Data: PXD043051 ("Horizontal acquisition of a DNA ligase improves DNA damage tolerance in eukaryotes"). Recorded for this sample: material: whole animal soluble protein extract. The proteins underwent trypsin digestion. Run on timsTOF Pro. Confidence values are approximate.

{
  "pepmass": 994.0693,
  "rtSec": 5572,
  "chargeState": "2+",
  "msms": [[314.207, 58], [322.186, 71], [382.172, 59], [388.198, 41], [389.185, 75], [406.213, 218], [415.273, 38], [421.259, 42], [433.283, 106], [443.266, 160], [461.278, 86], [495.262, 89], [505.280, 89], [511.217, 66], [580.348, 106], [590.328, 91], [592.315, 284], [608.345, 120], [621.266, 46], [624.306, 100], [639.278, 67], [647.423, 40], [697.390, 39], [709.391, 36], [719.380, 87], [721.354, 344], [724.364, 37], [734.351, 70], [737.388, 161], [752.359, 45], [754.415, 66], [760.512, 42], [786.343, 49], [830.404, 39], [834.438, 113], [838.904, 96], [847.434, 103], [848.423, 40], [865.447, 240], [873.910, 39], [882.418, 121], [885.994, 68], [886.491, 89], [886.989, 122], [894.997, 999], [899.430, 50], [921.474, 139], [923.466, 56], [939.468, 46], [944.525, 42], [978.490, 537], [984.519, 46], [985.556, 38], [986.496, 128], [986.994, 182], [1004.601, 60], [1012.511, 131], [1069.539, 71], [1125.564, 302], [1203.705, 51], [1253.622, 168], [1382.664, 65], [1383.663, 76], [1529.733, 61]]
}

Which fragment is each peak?
y2+ at 322.186; y3+ at 421.259; y5+ at 647.423; y6+ at 760.512; y10+ at 1203.705; y16++ at 894.997; y17++ at 944.525; b7+ at 697.390; b10+ at 984.519; y16-H2O++ at 885.994; y16-NH3++ at 886.491; parent-NH3++ at 985.556; y16-NH3++ iso1 at 886.989

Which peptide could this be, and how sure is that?
VVPVTNSSSINELLLVFR
Confidence: confident, 99%

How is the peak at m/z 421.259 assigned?
The ion y3+ accounts for m/z 421.259: the last 3 residues (VFR), charge 1+.

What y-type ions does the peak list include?
y2, y3, y5, y6, y10, y16 and y17.